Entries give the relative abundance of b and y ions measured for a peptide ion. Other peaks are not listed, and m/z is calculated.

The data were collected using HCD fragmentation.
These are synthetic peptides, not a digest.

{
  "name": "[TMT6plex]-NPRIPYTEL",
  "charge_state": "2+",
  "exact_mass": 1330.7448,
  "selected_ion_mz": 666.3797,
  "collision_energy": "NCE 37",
  "x": [132.102, 344.213, 355.729, 404.256, 441.266, 485.787, 525.255, 536.311, 597.367, 600.832, 622.308, 710.451, 735.392, 891.493, 970.567, 988.546, 1071.615, 1200.657],
  "rel": [22, 100, 11, 14, 2, 27, 2, 53, 22, 84, 30, 10, 5, 2, 10, 52, 5, 5],
  "annotation": ["y1", "b1", "b4^2", "b5^2", "b2", "b6^2", "y4", "b7^2", "b3", "b8^2", "y5", "b4", "y6", "y7", "b6", "y8", "b7", "b8"]
}

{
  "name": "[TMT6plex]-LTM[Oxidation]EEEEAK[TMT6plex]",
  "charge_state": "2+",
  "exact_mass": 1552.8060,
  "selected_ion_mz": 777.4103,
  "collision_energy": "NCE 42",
  "x": [343.254, 376.276, 444.302, 447.313, 576.355, 591.337, 705.398, 834.441, 963.483, 978.465],
  "rel": [100, 77, 58, 83, 40, 3, 29, 21, 14, 3],
  "annotation": ["b1", "y1", "b2", "y2", "y3", "b3", "y4", "y5", "y6", "b6"]
}

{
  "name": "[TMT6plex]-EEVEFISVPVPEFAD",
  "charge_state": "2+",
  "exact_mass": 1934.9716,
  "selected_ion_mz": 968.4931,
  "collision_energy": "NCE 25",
  "x": [352.150, 488.255, 578.246, 587.324, 677.314, 716.366, 774.367, 863.435, 873.435, 960.467, 976.519, 1063.551, 1162.619, 1259.672, 1358.740, 1584.836],
  "rel": [8, 1, 100, 2, 1, 5, 54, 10, 4, 2, 21, 16, 34, 2, 35, 1],
  "annotation": ["y3", "b2", "y5", "b3", "y6", "b4", "y7", "b5", "y8", "y9", "b6", "b7", "b8", "b9", "b10", "b12"]
}

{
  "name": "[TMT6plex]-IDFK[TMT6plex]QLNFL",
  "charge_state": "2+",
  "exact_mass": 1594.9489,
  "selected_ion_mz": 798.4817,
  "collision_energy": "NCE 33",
  "x": [279.170, 343.254, 393.213, 458.281, 481.807, 545.837, 602.379, 605.350, 659.400, 732.934, 962.608, 991.614, 1090.666, 1138.682, 1203.750, 1253.709, 1317.793],
  "rel": [4, 21, 2, 47, 11, 30, 44, 5, 100, 68, 3, 5, 4, 21, 3, 15, 1],
  "annotation": ["y2", "b1", "y3", "b2", "b4^2", "b5^2", "b6^2", "b3", "b7^2", "b8^2", "b4", "y6", "b5", "y7", "b6", "y8", "b7"]
}

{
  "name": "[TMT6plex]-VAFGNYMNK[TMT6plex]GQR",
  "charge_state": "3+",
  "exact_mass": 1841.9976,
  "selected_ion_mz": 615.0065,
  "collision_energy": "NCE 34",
  "x": [175.119, 303.178, 329.239, 359.232, 360.199, 400.276, 416.254, 481.774, 547.344, 563.305, 604.366, 620.327, 648.838, 718.409, 722.372, 742.410, 757.890, 770.921, 831.500, 834.950, 881.472, 962.540],
  "rel": [62, 6, 58, 14, 9, 31, 9, 6, 19, 32, 22, 7, 20, 57, 36, 21, 100, 17, 9, 54, 23, 8],
  "annotation": ["y1", "y2", "b1", "y4^2", "y3", "b2", "y5^2", "y6^2", "b3", "y7^2", "b4", "y8^2", "y9^2", "b5", "y10^2", "b9^2", "y11^2", "b10^2", "y5", "b11^2", "b6", "y6"]
}

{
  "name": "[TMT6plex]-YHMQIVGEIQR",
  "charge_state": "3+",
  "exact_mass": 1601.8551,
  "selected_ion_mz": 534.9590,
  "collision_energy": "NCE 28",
  "x": [175.119, 265.650, 303.178, 331.170, 351.201, 393.234, 395.199, 416.262, 451.741, 471.772, 501.276, 529.786, 530.292, 537.292, 545.304, 594.308, 602.326, 661.333, 701.394, 789.392, 814.478, 902.476, 942.537],
  "rel": [4, 6, 2, 6, 3, 4, 100, 6, 41, 1, 8, 2, 31, 1, 4, 3, 52, 16, 45, 7, 22, 2, 5],
  "annotation": ["y1", "b2^2", "y2", "b3^2", "y6^2", "b1", "b4^2", "y3", "b5^2", "y8^2", "b6^2", "b7^2", "b2", "y9^2", "y4", "b8^2", "y5", "b3", "y6", "b4", "y7", "b5", "y8"]
}

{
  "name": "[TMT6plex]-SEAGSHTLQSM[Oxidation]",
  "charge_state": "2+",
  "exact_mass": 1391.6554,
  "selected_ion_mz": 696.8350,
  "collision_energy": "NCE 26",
  "x": [166.053, 253.085, 381.144, 450.225, 494.228, 506.767, 570.796, 614.312, 661.335, 798.394, 899.442, 1012.526],
  "rel": [14, 14, 21, 43, 7, 29, 100, 57, 14, 43, 21, 43],
  "annotation": ["y1", "y2", "y3", "b7^2", "y4", "b8^2", "b9^2", "b10^2", "b5", "b6", "b7", "b8"]
}

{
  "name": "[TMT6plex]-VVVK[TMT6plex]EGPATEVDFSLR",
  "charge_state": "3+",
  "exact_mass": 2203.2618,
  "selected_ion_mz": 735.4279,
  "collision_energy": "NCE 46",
  "x": [175.119, 288.203, 329.239, 375.235, 428.307, 442.820, 507.342, 522.303, 527.375, 535.852, 584.379, 619.897, 637.330, 670.421, 734.942, 736.399, 839.454, 841.990, 865.441, 884.633, 938.523, 966.489, 1037.526, 1134.579, 1191.600, 1320.643],
  "rel": [69, 9, 90, 10, 63, 14, 15, 100, 24, 29, 4, 13, 5, 7, 10, 11, 1, 6, 3, 2, 1, 3, 2, 4, 11, 3],
  "annotation": ["y1", "y2", "b1", "y3", "b2", "b4^2", "b5^2", "y4", "b3", "b6^2", "b7^2", "b8^2", "y5", "b9^2", "b10^2", "y6", "y13^2", "b12^2", "y7", "b4", "y15^2", "y8", "y9", "y10", "y11", "y12"]
}

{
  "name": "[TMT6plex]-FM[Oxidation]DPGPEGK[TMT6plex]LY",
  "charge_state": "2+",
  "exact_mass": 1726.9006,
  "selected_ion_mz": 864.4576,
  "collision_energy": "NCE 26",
  "x": [377.239, 524.274, 545.311, 639.301, 652.423, 709.445, 717.379, 773.921, 793.375, 935.540, 992.561, 1019.471, 1089.614, 1204.641, 1351.677],
  "rel": [5, 3, 2, 72, 1, 10, 9, 19, 2, 5, 3, 5, 100, 4, 3],
  "annotation": ["b1", "b2", "y8^2", "b3", "y3", "y4", "b9^2", "b10^2", "b5", "y6", "y7", "b7", "y8", "y9", "y10"]
}

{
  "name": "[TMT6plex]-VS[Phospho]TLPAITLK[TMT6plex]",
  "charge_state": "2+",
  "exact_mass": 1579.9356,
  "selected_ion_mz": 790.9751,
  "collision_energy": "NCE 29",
  "x": [329.239, 376.276, 489.360, 496.237, 590.407, 597.285, 703.492, 710.369, 774.529, 871.581, 878.459, 984.665, 991.543, 1085.713, 1252.712],
  "rel": [30, 32, 11, 14, 22, 5, 8, 41, 4, 100, 5, 12, 6, 20, 5],
  "annotation": ["b1", "y1", "y2", "b2", "y3", "b3", "y4", "b4", "y5", "y6", "b6", "y7", "b7", "y8", "y9"]
}

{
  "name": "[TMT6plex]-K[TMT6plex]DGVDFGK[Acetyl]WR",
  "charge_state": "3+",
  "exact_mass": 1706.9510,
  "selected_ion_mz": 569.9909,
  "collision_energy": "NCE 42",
  "x": [175.119, 294.218, 351.731, 361.198, 380.242, 429.776, 487.290, 531.304, 560.824, 587.428, 588.325, 589.335, 674.387, 702.455, 735.394, 759.477, 767.427, 850.421, 858.545, 949.489, 973.572, 1006.510, 1121.537, 1177.662],
  "rel": [59, 9, 97, 14, 29, 10, 96, 4, 11, 3, 17, 36, 12, 9, 100, 2, 6, 17, 2, 4, 6, 41, 11, 4],
  "annotation": ["y1", "b1^2", "b2^2", "y2", "b3^2", "b4^2", "b5^2", "y3", "b6^2", "b1", "y4", "b7^2", "b8^2", "b2", "y5", "b3", "b9^2", "y6", "b4", "y7", "b5", "y8", "y9", "b7"]
}

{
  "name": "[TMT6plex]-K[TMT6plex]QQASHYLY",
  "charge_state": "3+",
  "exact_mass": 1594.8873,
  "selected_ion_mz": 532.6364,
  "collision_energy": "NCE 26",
  "x": [182.081, 295.165, 457.795, 501.311, 569.840, 651.372, 707.914, 1001.614],
  "rel": [2, 7, 2, 13, 100, 33, 3, 1],
  "annotation": ["y1", "y2", "b4^2", "b5^2", "b6^2", "b7^2", "b8^2", "b5"]
}

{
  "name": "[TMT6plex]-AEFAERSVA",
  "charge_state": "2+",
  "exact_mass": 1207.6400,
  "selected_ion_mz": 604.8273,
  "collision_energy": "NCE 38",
  "x": [189.123, 276.155, 301.207, 430.250, 432.257, 467.253, 510.769, 560.303, 561.299, 577.318, 632.336, 648.355, 777.398, 779.405, 908.447, 933.499],
  "rel": [14, 3, 45, 70, 59, 100, 56, 34, 14, 60, 16, 93, 64, 50, 30, 2],
  "annotation": ["y2", "y3", "b1", "b2", "y4", "b6^2", "b7^2", "b8^2", "y5", "b3", "y6", "b4", "b5", "y7", "y8", "b6"]
}